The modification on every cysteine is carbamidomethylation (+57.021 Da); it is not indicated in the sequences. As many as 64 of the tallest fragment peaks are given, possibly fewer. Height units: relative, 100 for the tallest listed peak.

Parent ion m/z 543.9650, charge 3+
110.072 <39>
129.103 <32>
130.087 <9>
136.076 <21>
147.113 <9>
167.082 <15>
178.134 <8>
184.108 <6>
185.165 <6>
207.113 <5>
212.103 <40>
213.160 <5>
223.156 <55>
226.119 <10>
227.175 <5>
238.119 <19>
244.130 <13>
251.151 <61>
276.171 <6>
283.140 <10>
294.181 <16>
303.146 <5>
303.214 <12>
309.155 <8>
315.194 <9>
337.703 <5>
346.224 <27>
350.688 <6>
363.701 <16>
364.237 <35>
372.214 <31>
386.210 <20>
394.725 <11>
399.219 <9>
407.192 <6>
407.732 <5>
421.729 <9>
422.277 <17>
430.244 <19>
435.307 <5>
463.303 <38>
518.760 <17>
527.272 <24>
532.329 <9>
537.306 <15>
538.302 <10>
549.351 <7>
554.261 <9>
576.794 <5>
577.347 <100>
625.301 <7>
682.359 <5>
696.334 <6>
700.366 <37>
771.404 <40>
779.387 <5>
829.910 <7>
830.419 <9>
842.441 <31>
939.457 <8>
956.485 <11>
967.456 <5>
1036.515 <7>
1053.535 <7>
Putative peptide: HIIVNPNAAYDKFK 0.99
Elemental formula: C76H116N20O20
Precursor mass error: +3.5 ppm
Bond coverage: 12 of 13
Taxon: Homo sapiens
Observed mass: 1628.873 Da
Peaks accounted for: [(147.113, "y1"), (294.181, "y2"), (422.277, "y3"), (537.306, "y4"), (700.366, "y5"), (350.688, "y5^2"), (771.404, "y6"), (386.210, "y6^2"), (842.441, "y7"), (421.729, "y7^2"), (956.485, "y8"), (1053.535, "y9"), (527.272, "y9^2"), (251.151, "b2"), (364.237, "b3"), (463.303, "b4"), (577.347, "b5"), (337.703, "b6^2"), (394.725, "b7^2"), (430.244, "b8^2"), (129.103, "y1-H2O"), (130.087, "y1-NH3"), (276.171, "y2-H2O"), (682.359, "y5-H2O"), (939.457, "y8-NH3"), (1036.515, "y9-NH3"), (518.760, "y9-NH3^2"), (346.224, "b3-H2O"), (223.156, "a2"), (435.307, "a4"), (549.351, "a5"), (184.108, "internal-NP-CO"), (185.165, "internal-IV-CO"), (212.103, "internal-NP"), (213.160, "internal-IV"), (227.175, "internal-II"), (244.130, "internal-DK"), (283.140, "internal-PNA"), (407.192, "internal-YDK"), (554.261, "internal-YDKF"), (110.072, "immonium H"), (136.076, "immonium Y")]

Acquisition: Taxon: Homo sapiens. Precursors were fragmented using HCD.